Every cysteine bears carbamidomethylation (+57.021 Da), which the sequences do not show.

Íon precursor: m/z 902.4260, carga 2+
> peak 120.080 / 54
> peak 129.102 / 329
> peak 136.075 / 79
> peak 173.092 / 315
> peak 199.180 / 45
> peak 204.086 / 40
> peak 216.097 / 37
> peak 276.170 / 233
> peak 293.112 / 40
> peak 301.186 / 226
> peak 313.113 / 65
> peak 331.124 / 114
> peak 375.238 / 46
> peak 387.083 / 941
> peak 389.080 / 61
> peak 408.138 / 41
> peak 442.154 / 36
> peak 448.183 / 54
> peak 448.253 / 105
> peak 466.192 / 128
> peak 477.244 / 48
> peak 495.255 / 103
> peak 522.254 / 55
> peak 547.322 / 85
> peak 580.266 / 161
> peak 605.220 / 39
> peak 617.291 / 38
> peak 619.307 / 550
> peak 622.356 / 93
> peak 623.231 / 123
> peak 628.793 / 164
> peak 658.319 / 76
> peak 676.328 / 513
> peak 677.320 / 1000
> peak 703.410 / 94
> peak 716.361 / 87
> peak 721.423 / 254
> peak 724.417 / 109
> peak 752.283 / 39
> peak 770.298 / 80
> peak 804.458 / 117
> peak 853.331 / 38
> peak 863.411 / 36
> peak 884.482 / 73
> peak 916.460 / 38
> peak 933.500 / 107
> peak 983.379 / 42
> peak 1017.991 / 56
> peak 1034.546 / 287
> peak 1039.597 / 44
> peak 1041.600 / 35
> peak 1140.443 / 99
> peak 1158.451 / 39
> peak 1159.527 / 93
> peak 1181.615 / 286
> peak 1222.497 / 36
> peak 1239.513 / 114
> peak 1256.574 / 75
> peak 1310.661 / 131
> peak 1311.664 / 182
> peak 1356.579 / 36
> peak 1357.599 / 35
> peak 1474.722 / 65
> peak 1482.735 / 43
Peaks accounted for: 173.09: y2 +PG, 301.19: y3 +K, 448.25: y4 +F, 547.32: y5 +V, 804.46: y8 +GTV, 933.50: y9 +E, 1034.55: y10 +T, 1181.62: y11 +F, 1310.66: y12 +E, 216.10: b3 +AGS, 331.12: b4 +D, 623.23: b6 +YE, 770.30: b7 +F, 1158.45: b11, 1356.58: b13 +VV, 313.11: b4-H2O, 605.22: b6-H2O, 752.28: b7-H2O, 853.33: b8-H2O, 1140.44: b11-H2O, 1239.51: b12-H2O, 375.24: int(VFK), 408.14: int(DYE), 120.08: imm(F), 136.08: imm(Y), 1311.66: y12+i
Interpretation: AGSDYEFTEGTVVFKPG
Chance of being right: 99%
Other possibilities: n/a
Elemental formula: C82H118N18O28; Theoretical neutral mass: 1802.8363 Da; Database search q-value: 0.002; Protein: Sodium/calcium exchanger 1 (SLC8A1, P32418); Position in protein: 453-469; Observed mass: 1802.837 Da

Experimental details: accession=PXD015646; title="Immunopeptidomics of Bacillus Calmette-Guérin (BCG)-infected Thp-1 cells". The study looks for mycobacterial peptides presented by HLA molecules on THP-1 macrophages infected with BCG, to find new tuberculosis vaccine antigens. HLA class I (W6/32) peptides were eluted from infected cells under several conditions (live or heat-killed BCG, with or without IFN-gamma plus anti-IL10, harvested at 1 or 7 days). Each sample was split into two HPLC fraction pools. PMA-differentiated THP-1 cells infected with BCG-GFP; lysis, immunoprecipitation with W6/32 (HLA class I), acid elution, RP-HPLC cleanup into two pooled fractions (odd/even); nanoLC-MS/MS on Orbitrap Fusion Lumos, HCD, searched with no enzyme specificity. Sample details: organism: Homo sapiens infected with Mycobacterium bovis BCG; strain: THP-1; material: macrophage-like cells (PMA-differentiated); treatment: infection with BCG-GFP; extract: HLA class I-bound peptides (W6/32 immunoprecipitation); fraction: pooled odd HPLC fractions. The samples were not digested with a protease. These spectra were measured on Orbitrap Fusion Lumos.